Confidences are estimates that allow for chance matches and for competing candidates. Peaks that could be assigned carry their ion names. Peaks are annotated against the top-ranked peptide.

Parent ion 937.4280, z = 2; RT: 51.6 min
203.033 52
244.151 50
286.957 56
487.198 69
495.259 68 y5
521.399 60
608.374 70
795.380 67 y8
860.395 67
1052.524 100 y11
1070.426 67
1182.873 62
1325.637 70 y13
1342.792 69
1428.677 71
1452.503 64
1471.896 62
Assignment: STSSWSWGSLGGWFGGSK, 0.60
Observed mass: 1872.841 Da

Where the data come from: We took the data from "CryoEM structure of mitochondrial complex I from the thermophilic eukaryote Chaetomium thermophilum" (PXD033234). The sample under study is from Thermochaetoides thermophila. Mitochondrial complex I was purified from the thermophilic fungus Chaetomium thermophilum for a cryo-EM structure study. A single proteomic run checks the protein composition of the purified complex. Digestion was done with trypsin. Instrument: Orbitrap Fusion Lumos; fragmentation: HCD.